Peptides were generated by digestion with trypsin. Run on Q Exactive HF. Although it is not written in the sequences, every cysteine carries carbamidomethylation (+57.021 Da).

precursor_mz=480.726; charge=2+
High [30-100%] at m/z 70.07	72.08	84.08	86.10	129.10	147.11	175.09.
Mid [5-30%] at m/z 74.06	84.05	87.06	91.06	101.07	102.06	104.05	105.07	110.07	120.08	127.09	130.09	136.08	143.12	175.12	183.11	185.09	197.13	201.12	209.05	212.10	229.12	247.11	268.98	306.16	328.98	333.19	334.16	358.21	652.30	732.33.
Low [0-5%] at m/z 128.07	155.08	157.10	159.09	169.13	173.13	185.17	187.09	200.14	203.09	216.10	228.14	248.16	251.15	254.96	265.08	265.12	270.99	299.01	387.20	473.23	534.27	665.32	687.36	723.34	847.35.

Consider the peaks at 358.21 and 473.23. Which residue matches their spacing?
The difference is 115.02, which corresponds to aspartate (D), residue mass 115.03.

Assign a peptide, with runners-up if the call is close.
LDMQDPNK, almost certain, 98%

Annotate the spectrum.
70.07  Imm-P
84.05  Imm-Q-NH3
84.08  Imm-K-NH3
86.10  Imm-L/I
87.06  Imm-N
101.07  Imm-Q
104.05  Imm-M
129.10  y(1)-H2O
130.09  y(1)-NH3
147.11  y(1)
201.12  a(2)
229.12  b(2)
358.21  y(3)
473.23  y(4)
732.33  y(6)
847.35  y(7)

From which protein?
glutamate--tRNA ligase (LOC100809656, I1LAX4), residues 369 to 376; number of other genes with the same peptide: 1.